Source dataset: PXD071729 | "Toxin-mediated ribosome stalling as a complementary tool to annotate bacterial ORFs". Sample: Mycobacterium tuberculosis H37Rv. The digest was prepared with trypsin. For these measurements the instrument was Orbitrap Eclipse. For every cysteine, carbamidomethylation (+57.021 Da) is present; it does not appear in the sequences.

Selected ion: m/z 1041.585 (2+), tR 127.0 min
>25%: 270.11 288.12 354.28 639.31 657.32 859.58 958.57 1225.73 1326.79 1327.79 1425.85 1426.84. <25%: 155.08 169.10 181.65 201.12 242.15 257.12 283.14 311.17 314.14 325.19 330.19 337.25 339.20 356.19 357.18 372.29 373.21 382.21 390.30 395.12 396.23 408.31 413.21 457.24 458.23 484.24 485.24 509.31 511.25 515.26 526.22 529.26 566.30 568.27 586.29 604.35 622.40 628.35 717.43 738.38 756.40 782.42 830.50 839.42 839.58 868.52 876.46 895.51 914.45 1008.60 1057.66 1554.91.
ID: ATDIGAGAVTPAVGALLCLLAK
Posterior probability: 99%
Competing matches: nothing close
Formula: C92H160N24O28S
Share of listed intensity explained: 61%
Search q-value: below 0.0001
From protein: Probable O-methyltransferase Rv1220c (Rv1220c, P9WJZ7)
Residues: 43-64
Organism: Mycobacterium tuberculosis
Precursor neutral mass: 2081.155 Da
Ion assignments:
| m/z | ion |
|---|---|
| 155.08 | b2-H2O+ |
| 169.10 | internal PA |
| 201.12 | y2-NH3+ |
| 242.15 | internal IGA |
| 257.12 | internal GAGA |
| 270.11 | b3-H2O+ |
| 288.12 | b3+ |
| 325.19 | internal PAVG |
| 357.18 | internal DIGA |
| 396.23 | internal PAVGA |
| 458.23 | b5+ |
| 509.31 | internal PAVGAL |
| 511.25 | b6-H2O+ |
| 529.26 | b6+ |
| 568.27 | b7-H2O+ |
| 586.29 | b7+ |
| 604.35 | y5+ |
| 639.31 | b8-H2O+ |
| 657.32 | b8+ |
| 717.43 | y6+ |
| 738.38 | b9-H2O+ |
| 756.40 | b9+ |
| 830.50 | y7+ |
| 839.42 | b10-H2O+ |
| 958.57 | y9+ |
| 1057.66 | y10+ |
| 1225.73 | y12+ |
| 1326.79 | y13+ |
| 1327.79 | y13+ iso1 |
| 1425.85 | y14+ |
| 1426.84 | y14+ iso1 |